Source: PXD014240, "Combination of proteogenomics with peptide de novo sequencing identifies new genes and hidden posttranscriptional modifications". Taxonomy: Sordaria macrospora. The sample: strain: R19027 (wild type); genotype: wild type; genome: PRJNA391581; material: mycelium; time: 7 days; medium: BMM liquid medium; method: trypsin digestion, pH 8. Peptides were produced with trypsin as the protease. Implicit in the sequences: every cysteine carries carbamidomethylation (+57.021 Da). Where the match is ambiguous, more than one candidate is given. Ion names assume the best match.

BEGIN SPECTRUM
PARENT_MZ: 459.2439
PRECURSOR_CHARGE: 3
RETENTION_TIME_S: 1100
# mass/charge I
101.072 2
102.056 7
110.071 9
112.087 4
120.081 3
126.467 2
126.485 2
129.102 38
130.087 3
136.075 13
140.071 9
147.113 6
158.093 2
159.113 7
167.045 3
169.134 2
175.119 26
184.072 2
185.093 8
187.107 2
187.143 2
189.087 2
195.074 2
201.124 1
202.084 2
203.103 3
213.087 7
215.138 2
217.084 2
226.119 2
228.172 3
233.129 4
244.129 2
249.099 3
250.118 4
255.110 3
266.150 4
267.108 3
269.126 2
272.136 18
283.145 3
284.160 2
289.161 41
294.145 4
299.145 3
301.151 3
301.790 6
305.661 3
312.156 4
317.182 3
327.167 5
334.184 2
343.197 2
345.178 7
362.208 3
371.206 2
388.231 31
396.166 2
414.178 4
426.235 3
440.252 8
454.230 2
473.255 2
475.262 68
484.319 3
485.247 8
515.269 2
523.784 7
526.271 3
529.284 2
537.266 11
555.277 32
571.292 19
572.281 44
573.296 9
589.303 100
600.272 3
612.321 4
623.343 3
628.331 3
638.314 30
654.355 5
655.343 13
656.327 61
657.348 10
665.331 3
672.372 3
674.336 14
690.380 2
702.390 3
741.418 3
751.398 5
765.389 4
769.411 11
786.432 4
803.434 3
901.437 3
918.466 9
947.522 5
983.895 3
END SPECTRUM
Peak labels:
175.119 → y1
289.161 → y2
388.231 → y3
475.262 → y4
589.303 → y5
702.390 → y6
803.434 → y7
918.466 → y8
523.784 → y9^2+
573.296 → b5
674.336 → b6
158.093 → y1-NH3
272.136 → y2-NH3
371.206 → y3-NH3
571.292 → y5-H2O
572.281 → y5-NH3
901.437 → y8-NH3
515.269 → y9-NH3^2+
213.087 → b2-H2O
312.156 → b3-H2O
440.252 → b4-H2O
555.277 → b5-H2O
656.327 → b6-H2O
769.411 → b7-H2O
102.056 → a1
203.103 → a2
159.113 → internal SV-CO
184.072 → internal NS-H2O
187.107 → internal SV
187.143 → internal TL-CO
189.087 → internal DT-CO
201.124 → internal TV
202.084 → internal NS
215.138 → internal TL
217.084 → internal DT
228.172 → internal VK
244.129 → internal KD
301.151 → internal NSV
327.167 → internal KDT-H2O
343.197 → internal VKD
345.178 → internal KDT
112.087 → imm. R-NH3
Peptide call: ETVKDTLNSVNR
Probability correct: 99%
Chemical formula: C56H98N18O22
Monoisotopic mass: 1374.7103 Da
Backbone bonds with an ion: 9 of 11
From protein: LEA domain protein (SMACR_05938, A0A8S8ZK75)
Termini: one end was not made by the enzyme
Order not shown by the fragments: E1-V3